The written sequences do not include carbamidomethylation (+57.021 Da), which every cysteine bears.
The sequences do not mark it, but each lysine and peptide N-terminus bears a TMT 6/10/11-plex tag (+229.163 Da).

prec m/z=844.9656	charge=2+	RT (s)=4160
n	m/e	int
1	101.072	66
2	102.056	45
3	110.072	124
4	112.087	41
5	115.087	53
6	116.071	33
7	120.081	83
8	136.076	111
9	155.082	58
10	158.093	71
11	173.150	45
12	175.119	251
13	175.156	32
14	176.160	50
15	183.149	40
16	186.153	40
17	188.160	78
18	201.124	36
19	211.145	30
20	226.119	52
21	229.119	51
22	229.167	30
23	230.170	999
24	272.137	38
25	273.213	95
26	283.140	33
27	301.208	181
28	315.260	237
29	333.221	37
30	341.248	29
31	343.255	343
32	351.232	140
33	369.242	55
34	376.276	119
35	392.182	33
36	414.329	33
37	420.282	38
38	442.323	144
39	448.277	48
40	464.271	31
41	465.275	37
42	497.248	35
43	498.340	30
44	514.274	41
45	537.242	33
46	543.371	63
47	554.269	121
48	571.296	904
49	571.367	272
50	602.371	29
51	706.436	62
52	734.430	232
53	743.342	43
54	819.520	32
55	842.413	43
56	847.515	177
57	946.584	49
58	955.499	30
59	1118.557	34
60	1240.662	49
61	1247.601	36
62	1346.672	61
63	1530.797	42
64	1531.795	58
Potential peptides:
1) IVEYLVGDGPQNR (secure, 99%)
Precursor mass error: +4.2 ppm; Cleavages seen: 9 of 12; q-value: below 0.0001; Source protein: Endoplasmic reticulum junction formation protein lunapark (Lnpk, Q7TQ95); Protein's organism: Mus musculus; Order not shown by the fragments: G7-D8, P10-N12
What each peak is:
m/z 101.072: immonium Q
m/z 102.056: immonium E
m/z 112.087: immonium R-NH3
m/z 136.076: immonium Y
m/z 155.082: internal-GP
m/z 158.093: y1-NH3
m/z 175.119: y1
m/z 201.124: internal-VE-CO
m/z 226.119: internal-PQ
m/z 229.119: internal-VE
m/z 230.170: intact tag
m/z 272.137: y2-NH3
m/z 283.140: internal-GPQ
m/z 315.260: a1
m/z 343.255: b1
m/z 392.182: internal-VEY
m/z 414.329: a2
m/z 442.323: b2
m/z 497.248: y4-NH3
m/z 514.274: y4
m/z 543.371: a3
m/z 554.269: y5-NH3
m/z 571.296: y5
m/z 571.367: b3
m/z 706.436: a4
m/z 734.430: b4
m/z 743.342: y7
m/z 819.520: a5
m/z 842.413: y8
m/z 847.515: b5
m/z 946.584: b6
m/z 955.499: y9
m/z 1118.557: y10
m/z 1247.601: y11
m/z 1346.672: y12

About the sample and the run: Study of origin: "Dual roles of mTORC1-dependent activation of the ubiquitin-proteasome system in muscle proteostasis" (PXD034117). Organism of origin: Mus musculus. Proteomics of mouse muscle with chronic mTORC1 stimulation through muscle-specific Tsc1 deletion, with or without PKB/Akt stimulation, compared with controls. The study tests how mTORC1 drives ubiquitin-proteasome system stimulation and muscle atrophy. Sample details: material: skeletal muscle. Enzyme: trypsin. Instrument = Q Exactive HF.